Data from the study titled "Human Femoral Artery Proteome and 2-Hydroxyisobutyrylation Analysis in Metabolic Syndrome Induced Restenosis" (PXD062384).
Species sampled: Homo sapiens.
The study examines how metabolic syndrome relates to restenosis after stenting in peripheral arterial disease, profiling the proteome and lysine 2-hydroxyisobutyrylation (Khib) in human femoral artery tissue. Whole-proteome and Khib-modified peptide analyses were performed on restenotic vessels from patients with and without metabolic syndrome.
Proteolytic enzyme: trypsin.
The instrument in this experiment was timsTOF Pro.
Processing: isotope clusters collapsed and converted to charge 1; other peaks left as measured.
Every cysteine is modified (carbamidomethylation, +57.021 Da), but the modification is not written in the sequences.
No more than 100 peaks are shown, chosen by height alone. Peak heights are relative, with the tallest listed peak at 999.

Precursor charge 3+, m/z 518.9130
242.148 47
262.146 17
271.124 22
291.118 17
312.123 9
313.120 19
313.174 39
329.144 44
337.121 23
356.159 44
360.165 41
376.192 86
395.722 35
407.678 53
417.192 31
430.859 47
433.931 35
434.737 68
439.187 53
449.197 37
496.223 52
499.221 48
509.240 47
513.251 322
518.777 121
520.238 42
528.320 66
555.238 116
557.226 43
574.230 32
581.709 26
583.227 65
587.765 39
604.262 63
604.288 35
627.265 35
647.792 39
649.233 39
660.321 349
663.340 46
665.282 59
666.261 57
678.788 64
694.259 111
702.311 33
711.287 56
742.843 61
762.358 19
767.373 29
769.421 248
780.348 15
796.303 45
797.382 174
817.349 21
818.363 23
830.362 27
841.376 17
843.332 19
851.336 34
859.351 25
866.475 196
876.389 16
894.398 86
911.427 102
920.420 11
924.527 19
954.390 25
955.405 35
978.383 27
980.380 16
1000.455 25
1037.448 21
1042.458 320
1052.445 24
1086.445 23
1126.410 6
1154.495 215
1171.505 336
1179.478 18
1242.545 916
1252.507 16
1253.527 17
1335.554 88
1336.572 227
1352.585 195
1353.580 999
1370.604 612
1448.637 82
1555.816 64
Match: ALQAEMNHFHSNR, near certain
Modifications: none | Elemental formula: C65H99N23O20S | Precursor error: +0.9 ppm | Bond coverage: 8 of 12 | From protein: Sorting nexin-9 (SNX9, Q9Y5X1) | Protein's organism: Homo sapiens | Precursor neutral mass: 1553.717 Da | Termini: one end was not made by the enzyme | Order not fixed by the main ion series: A1-L2, E5-M6, S11-R13
Labelled peaks: 1353.580 -> y11-NH3, 1242.545 -> y10, 1370.604 -> y11, 660.321 -> y5, 1171.505 -> y9, 513.251 -> y4, 1352.585 -> y11-H2O, 797.382 -> y6, 911.427 -> y7, 894.398 -> y7-NH3, 376.192 -> y3, 496.223 -> y4-NH3, 242.148 -> int(LQ), 329.144 -> int(QAE), 780.348 -> y6-NH3